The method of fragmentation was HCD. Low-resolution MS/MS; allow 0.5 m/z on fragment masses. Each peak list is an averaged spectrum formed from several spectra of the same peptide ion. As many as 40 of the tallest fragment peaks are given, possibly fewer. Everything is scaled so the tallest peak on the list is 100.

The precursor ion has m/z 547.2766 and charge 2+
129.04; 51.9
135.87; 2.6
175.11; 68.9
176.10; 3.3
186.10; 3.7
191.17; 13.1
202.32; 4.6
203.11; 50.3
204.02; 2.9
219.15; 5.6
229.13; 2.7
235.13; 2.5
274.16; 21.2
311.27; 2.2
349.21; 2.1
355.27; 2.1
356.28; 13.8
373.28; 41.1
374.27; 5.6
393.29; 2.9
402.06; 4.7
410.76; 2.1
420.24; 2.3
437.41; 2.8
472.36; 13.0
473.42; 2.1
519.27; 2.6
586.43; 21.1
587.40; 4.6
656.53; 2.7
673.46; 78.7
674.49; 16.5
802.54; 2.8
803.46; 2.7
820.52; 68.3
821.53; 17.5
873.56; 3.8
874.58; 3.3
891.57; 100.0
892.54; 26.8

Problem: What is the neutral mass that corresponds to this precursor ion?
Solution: M = (m/z − 1.00728) × 2 = 1092.539 Da.

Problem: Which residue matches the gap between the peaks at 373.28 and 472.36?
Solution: That is a gap of 99.08, so it matches valine (V) (residue mass 99.07).

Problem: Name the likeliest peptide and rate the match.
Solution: AMAFSNVPTR (99%)

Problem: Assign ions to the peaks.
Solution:
m/z 175.11: a2 or y1
m/z 186.10: b2-17
m/z 203.11: b2
m/z 274.16: b3
m/z 355.27: y3-18
m/z 356.28: y3-17
m/z 373.28: y3
m/z 374.27: y3 13C
m/z 393.29: a4
m/z 410.76: y7(2+)
m/z 472.36: y4
m/z 473.42: y4 13C
m/z 586.43: y5
m/z 587.40: y5 13C
m/z 673.46: y6
m/z 674.49: y6 13C
m/z 802.54: y7-18
m/z 820.52: y7
m/z 821.53: y7 13C
m/z 873.56: y8-18
m/z 891.57: y8
m/z 892.54: y8 13C

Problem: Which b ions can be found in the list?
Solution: b2 and b3.

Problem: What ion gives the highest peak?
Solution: m/z 891.57 corresponds to y8, i.e. the last 8 residues (AFSNVPTR), charge 1+.

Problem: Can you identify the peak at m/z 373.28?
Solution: m/z 373.28 is assigned as y3, that is, the last 3 residues (PTR), charge 1+.